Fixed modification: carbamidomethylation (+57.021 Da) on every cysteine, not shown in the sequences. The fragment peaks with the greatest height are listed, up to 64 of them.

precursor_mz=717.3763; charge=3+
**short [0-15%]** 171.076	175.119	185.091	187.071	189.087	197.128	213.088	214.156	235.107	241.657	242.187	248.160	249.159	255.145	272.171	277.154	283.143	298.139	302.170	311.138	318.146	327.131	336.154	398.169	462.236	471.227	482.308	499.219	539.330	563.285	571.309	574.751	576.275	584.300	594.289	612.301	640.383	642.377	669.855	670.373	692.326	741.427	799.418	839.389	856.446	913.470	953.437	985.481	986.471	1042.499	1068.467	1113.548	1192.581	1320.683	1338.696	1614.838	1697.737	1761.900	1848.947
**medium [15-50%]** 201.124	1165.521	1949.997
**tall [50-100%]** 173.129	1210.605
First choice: TVTSFYLKPAEGDTTGPLPR
Confidence: very strong, 99%
Mods: none | Elemental formula: C97H152N24O31 | Monoisotopic mass: 2149.1055 Da | Error: +0.7 ppm | Explained intensity: 75% | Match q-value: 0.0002 | Neutral mass: 2149.107 Da | Peptide ends: one end was not made by the enzyme
Annotation: y12 (1210.605); a2 (173.129); b2 (201.124); y18 (1949.997); y5 (539.330); int(LK) (242.187); y7 (741.427); y15-NH3(2+) (799.418); y9 (913.470); y13(2+) (669.855); int(TSF-H2O) (318.146); y4 (482.308); int(SFY) (398.169); int(TSF) (336.154); y6 (640.383); y13 (1338.696); int(FY) (311.138); y16 (1761.900); y2 (272.171); int(TSFY) (499.219); b3 (302.170); y10 (1042.499); y11 (1113.548); int(FY-CO) (283.143); y12-H2O (1192.581); y1 (175.119); int(PAE) (298.139); int(YL) (277.154); int(EG) (187.071); int(YL-CO) (249.159); int(TS) (189.087); y17 (1848.947); int(SF) (235.107); y2-NH3 (255.145); y13-H2O (1320.683); int(TS-H2O) (171.076); y15 (1614.838); y4(2+) (241.657); y8 (856.446)

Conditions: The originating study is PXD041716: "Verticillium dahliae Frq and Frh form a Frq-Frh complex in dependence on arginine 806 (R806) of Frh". The sample was obtained from Verticillium dahliae JR2. The sample: strain: JR2; material: mycelium; medium: simulated xylem medium; time: 2 days; extract: GFP pull-down eluate. For digestion, trypsin was used. Acquisition was done on Q Exactive HF. Fragment m/z values are singly charged equivalents where a charge could be assigned, and as recorded otherwise.